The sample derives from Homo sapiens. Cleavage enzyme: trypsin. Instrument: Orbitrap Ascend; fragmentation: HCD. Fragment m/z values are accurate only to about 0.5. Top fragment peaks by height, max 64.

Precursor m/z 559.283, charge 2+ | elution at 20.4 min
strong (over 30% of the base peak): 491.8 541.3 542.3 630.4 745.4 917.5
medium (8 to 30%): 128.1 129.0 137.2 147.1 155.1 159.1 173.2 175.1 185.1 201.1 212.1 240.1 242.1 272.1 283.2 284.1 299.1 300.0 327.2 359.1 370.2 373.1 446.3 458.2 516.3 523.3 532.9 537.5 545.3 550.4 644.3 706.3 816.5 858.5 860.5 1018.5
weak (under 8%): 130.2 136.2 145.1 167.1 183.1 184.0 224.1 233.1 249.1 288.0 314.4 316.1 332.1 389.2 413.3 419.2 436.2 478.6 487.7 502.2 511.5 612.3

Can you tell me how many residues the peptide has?
11 amino acid residues.

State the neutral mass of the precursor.
1116.551 Da, the result of (m/z minus 1.00728) times 2.

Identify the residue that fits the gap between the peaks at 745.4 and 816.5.
Here the gap is 71.1, a match for alanine (A) with its residue mass of 71.0.

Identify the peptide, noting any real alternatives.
{"VTTADPYASGK(+8.01)": 0.99}

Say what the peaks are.
mz,ion
155.1,y1
212.1,y2
299.1,y3
370.2,y4
630.4,y6
745.4,y7
816.5,y8
917.5,y9
1018.5,y10
201.1,b2
373.1,b4
137.2,y1-H2O
516.3,y5-NH3
612.3,y6-H2O
183.1,b2-H2O
173.2,a2
550.4,prec-H2O(2+)
136.2,imm. Y

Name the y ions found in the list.
y1, y2, y3, y4, y6, y7, y8, y9 and y10.

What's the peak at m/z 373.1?
You are looking at b4 at m/z 373.1, which corresponds to the first 4 residues (VTTA), charge 1+.

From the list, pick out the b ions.
b2 and b4.

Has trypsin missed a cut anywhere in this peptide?
The peptide contains none.